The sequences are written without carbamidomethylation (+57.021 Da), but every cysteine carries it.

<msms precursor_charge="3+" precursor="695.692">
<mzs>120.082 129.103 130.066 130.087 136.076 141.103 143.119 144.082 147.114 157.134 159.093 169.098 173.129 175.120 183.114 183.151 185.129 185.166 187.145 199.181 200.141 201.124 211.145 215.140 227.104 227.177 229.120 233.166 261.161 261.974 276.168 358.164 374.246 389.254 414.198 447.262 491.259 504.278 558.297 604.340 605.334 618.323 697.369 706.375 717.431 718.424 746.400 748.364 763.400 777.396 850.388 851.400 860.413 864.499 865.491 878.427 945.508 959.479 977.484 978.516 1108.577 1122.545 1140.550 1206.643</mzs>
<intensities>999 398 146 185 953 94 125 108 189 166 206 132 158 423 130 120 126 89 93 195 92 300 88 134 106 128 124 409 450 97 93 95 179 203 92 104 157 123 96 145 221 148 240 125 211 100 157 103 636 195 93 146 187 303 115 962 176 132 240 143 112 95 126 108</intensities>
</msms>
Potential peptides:
1. LFLLDSGAQYVDGTTDITR (99%)
Intensity explained: 59%; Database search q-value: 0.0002; Observed mass: 2084.054 Da
Marked peaks:
* 120.082 = Imm-F
* 136.076 = Imm-Y
* 175.120 = y1
* 187.145 = internal IT-CO
* 199.181 = internal LL-CO
* 201.124 = internal LD-CO
* 215.140 = internal IT
* 227.177 = internal LL
* 229.120 = internal LD
* 233.166 = a2
* 261.161 = b2
* 276.168 = y2
* 374.246 = b3
* 389.254 = y3
* 504.278 = y4
* 605.334 = y5
* 706.375 = y6
* 763.400 = y7
* 860.413 = y8-H2O
* 878.427 = y8
* 945.508 = b9
* 959.479 = y9-H2O
* 977.484 = y9
* 1108.577 = b10
* 1122.545 = y10-H2O
* 1140.550 = y10

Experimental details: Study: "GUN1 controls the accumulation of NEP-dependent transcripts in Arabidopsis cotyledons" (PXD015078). In terms of species, the sample is from Arabidopsis thaliana. Recorded for this sample: strain: Col-0; genotype: wild type; material: seedlings (cotyledons); treatment: none (no lincomycin); time: 6 days after sowing; extract: soluble protein fraction. The peptides result from digestion with trypsin. Mass spectrometer used: Q Exactive.